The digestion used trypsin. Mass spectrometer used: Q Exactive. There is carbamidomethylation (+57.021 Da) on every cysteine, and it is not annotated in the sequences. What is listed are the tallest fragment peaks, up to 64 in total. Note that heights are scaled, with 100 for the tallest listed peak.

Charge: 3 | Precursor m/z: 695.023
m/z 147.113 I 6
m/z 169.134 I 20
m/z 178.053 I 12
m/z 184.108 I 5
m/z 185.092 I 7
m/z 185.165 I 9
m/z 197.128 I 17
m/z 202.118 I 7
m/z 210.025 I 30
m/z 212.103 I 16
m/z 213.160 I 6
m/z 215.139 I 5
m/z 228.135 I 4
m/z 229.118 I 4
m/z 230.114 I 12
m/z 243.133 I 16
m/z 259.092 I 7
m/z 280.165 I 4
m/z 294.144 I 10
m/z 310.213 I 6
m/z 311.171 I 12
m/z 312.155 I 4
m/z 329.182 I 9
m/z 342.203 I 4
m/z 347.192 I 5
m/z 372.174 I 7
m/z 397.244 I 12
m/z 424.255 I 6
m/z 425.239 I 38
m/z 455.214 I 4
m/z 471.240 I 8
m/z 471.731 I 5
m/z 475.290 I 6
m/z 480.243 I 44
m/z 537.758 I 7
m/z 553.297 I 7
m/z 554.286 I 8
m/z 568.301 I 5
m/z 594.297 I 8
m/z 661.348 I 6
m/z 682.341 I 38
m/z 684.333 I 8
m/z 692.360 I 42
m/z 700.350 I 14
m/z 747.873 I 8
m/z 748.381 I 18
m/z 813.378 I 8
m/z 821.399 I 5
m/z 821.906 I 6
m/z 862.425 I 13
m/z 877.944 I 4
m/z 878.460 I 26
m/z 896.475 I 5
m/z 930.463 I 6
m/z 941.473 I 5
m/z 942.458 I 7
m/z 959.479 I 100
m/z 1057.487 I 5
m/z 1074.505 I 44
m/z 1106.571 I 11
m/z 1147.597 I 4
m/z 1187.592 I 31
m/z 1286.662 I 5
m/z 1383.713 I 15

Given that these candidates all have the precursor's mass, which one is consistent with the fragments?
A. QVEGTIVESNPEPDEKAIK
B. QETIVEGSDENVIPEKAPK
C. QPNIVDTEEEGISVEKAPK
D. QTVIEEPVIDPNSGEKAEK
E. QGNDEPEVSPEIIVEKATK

D, which is QTVIEEPVIDPNSGEKAEK. Matching b and y ions: 2 for A, 4 for B, 1 for C, 21 for D and 1 for E.

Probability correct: 99%
Fragment annotation:
147.11: y1
169.13: PV-CO internal
185.17: VI-CO internal
197.13: PV internal
202.12: a2
212.10: b2-H2O
213.16: VI internal
215.14: IE-CO internal
229.12: ID internal
230.11: b2
243.13: IE internal
259.09: EE internal
310.21: PVI internal
311.17: b3-H2O
312.16: b3-NH3
329.18: b3
342.20: VIE internal
347.19: y3
372.17: IEE internal
424.26: b4-H2O
425.24: b4-NH3
455.21: EEPV internal
471.24: y9-H2O²⁺
471.73: y9-NH3²⁺
475.29: y4
480.24: y9²⁺
537.76: y10²⁺
553.30: b5-H2O
554.29: b5-NH3
594.30: y11²⁺
661.35: y6
682.34: b6-H2O
692.36: y13²⁺
700.35: b6
747.87: y14-H2O²⁺
748.38: y7
821.40: y15²⁺
821.91: y15²⁺ iso1
862.43: y8
877.94: y16²⁺
878.46: b8-H2O
896.48: b8
941.47: y9-H2O
942.46: y9-NH3
959.48: y9
1057.49: y10-NH3
1074.51: y10
1106.57: b10-H2O
1187.59: y11
1286.66: y12
1383.71: y13